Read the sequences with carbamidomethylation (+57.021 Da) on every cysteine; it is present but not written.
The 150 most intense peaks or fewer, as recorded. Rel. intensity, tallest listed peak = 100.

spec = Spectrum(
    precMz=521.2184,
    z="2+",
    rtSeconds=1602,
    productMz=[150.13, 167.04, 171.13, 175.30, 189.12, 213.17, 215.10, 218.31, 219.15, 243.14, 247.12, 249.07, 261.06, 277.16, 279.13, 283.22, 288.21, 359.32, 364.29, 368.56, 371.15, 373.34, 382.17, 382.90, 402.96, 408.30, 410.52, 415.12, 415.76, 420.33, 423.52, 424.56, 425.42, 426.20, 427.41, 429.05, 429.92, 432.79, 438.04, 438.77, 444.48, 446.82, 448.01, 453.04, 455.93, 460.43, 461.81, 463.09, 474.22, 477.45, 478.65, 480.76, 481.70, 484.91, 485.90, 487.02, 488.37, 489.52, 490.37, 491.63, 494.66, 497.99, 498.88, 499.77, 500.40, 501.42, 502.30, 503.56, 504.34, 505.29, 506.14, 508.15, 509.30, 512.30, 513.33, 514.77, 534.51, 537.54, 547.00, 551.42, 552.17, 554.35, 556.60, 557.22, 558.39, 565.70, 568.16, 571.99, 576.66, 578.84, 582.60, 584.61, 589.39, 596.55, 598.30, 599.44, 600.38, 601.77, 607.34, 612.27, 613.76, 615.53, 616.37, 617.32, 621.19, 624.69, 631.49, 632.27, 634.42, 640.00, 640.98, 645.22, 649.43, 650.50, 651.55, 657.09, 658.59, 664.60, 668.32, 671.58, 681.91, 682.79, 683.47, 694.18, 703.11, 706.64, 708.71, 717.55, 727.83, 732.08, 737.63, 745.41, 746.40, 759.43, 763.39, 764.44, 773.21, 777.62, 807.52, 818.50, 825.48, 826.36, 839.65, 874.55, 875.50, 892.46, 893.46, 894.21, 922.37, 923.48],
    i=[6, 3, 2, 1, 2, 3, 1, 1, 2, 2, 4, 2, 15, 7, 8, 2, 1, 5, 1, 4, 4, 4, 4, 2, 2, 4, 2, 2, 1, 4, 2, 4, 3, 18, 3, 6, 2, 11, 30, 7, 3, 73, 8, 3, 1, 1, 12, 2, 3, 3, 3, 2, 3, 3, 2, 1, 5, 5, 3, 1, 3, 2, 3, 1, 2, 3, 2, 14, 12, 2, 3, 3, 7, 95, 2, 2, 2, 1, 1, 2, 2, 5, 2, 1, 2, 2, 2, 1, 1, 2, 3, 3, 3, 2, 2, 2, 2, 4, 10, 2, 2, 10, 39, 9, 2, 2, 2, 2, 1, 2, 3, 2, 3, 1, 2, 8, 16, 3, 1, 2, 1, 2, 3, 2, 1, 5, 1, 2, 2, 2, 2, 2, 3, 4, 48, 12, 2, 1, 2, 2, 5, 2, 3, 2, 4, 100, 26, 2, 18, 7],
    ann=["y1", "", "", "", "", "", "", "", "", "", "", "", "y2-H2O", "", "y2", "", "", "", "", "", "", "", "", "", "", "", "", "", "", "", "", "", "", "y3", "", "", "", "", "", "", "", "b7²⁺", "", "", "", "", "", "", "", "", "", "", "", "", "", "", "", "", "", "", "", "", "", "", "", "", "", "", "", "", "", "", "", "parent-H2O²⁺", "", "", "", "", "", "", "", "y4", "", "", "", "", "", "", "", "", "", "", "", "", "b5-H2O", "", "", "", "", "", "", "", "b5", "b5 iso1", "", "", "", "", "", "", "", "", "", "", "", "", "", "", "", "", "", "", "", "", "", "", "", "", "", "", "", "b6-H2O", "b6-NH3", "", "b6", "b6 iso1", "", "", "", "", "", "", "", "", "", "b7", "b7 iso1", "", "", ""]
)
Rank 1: DSREQFEM
Certainty: 99%
Monoisotopic mass: 1040.4233 Da
Mass error: -1.0 ppm
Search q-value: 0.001
Organism: Bacillus subtilis
Observed mass: 1040.422 Da
Peptide ends: one end was not made by the enzyme

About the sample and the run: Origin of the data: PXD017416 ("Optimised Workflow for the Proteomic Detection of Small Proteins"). The sample originates from Bacillus subtilis subsp. subtilis str. 168. Digestion: trypsin. Fragmentation technique: CID. Fragment m/z values are accurate only to about 0.5.